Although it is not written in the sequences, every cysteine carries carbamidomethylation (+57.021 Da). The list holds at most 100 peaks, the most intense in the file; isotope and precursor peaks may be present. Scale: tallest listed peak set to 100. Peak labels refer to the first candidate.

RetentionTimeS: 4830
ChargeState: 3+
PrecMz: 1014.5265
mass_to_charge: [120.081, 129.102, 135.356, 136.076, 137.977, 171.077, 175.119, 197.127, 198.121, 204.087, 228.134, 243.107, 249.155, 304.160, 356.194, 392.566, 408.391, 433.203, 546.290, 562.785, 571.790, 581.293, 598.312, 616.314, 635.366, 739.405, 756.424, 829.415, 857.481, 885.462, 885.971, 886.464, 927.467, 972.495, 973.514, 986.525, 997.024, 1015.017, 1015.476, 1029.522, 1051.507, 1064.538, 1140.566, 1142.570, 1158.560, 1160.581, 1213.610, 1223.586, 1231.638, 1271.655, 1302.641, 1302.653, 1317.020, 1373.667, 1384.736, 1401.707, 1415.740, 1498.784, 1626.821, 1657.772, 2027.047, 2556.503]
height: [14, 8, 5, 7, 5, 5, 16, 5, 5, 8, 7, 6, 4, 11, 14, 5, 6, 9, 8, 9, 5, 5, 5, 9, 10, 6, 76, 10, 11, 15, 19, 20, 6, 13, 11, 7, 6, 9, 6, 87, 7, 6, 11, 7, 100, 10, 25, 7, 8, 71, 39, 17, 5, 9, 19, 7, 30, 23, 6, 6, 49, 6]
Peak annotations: 175.119 = y1 +R; 304.160 = y2 +E; 433.203 = y3 +E; 546.290 = y4 +L; 885.462 = y7 +EPI; 972.495 = y8 +S; 1029.522 = y9 +G; 1158.560 = y10 +E; 1271.655 = y11 +I; 1384.736 = y12 +L; 1498.784 = y13 +N; 1626.821 = y14 +Q; 756.424 = b7; 857.481 = b8 +T; 986.525 = b9 +E; 1160.581 = b11 +SS; 1231.638 = b12 +A; 616.314 = b12^2; 1302.653 = b13 +A; 1415.740 = b14 +L; 829.415 = b16^2 +QN; 885.971 = b17^2 +L; 1140.566 = y10-H2O; 739.405 = b7-NH3; 1142.570 = b11-H2O; 571.790 = b11-H2O^2; 1213.610 = b12-H2O; 228.134 = internal LN; 243.107 = internal QN; 356.194 = internal LQN
Rank 1: KADLNTITESSAALQNLIEGSEPILEER, probability 0.99
Modified residues: none; Chemical formula: C129H217N35O49; Monoisotopic mass: 3040.5564 Da; Error: +0.4 ppm; Protein match: Utrophin (UTRN, P46939); Residues: 1598-1625; Taxon: Homo sapiens; Residues the ladder does not order: K1-I7, E22-I24

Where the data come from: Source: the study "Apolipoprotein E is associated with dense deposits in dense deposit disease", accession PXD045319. Sample organism: Homo sapiens. The study compares the glomerular proteome of two forms of C3 glomerulopathy, dense deposit disease and C3 glomerulonephritis, to explain why deposits appear dense only in dense deposit disease. Glomeruli were laser-microdissected from kidney biopsies of patient cases and controls and analysed by label-free LC-MS/MS. Experimental condition: material: laser-microdissected glomeruli (FFPE kidney biopsy). Digest: trypsin.